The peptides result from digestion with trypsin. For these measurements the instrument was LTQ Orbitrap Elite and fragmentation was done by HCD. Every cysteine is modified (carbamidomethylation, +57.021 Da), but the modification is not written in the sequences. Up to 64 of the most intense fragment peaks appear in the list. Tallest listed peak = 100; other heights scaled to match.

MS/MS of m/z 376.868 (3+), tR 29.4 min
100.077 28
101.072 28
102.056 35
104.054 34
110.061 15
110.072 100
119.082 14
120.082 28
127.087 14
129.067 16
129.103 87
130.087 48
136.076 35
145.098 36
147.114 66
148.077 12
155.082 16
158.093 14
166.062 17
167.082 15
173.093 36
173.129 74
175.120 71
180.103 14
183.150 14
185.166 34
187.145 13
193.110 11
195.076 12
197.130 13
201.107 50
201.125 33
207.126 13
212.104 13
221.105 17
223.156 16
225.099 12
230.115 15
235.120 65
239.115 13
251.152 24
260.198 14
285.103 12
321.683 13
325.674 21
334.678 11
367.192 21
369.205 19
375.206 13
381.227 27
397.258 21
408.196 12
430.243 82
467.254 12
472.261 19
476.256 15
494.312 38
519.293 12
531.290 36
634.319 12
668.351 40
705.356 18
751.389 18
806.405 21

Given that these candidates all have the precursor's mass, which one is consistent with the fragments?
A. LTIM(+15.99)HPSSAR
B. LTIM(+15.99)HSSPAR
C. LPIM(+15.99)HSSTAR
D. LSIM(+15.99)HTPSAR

LSIM(+15.99)HTPSAR, listed as D.

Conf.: very strong, 99%
Fragment ions:
175.120	y1
430.243	y4
531.290	y5
668.351	y6
334.678	y6++
408.196	y7++
201.125	b2
158.093	y1-NH3
325.674	y6-H2O++
751.389	y7-CH4SO
173.129	a2
104.054	imm M
110.072	imm H